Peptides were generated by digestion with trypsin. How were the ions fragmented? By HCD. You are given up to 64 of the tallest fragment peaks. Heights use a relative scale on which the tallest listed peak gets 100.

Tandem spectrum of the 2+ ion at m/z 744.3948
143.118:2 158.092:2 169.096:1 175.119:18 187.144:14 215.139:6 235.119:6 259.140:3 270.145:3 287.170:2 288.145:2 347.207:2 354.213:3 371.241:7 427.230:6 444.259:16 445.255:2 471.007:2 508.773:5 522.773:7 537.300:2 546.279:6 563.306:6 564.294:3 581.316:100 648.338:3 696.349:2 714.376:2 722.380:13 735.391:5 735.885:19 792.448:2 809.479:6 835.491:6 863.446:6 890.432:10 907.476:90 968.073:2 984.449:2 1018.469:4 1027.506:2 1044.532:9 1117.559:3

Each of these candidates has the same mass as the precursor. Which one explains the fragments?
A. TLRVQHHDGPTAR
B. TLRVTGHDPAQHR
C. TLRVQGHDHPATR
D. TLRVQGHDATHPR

TLRVQGHDHPATR, labeled C. Ion types: b and y; matched: 10 for A, 5 for B, 14 for C and 10 for D.

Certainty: 99%
What each peak is:
y1 +R: 175.12
y3 +AT: 347.21
y4 +P: 444.26
y5 +H: 581.32
y6 +D: 696.35
y8 +GH: 890.43
y9 +Q: 1018.47
y10 +V: 1117.56
b2 +TL: 215.14
b3 +R: 371.24
b7: 792.45
b8 +D: 907.48
b9 +H: 1044.53
b9++: 522.77
y1-NH3: 158.09
y2-NH3: 259.14
y4-NH3: 427.23
y5-H2O: 563.31
y5-NH3: 564.29
b3-NH3: 354.21
b9-NH3: 1027.51
b12-H2O++: 648.34
a2: 187.14
precursor-H2O++: 735.39
precursor-NH3++: 735.89
int(PA): 169.10
int(HP): 235.12
int(PAT): 270.15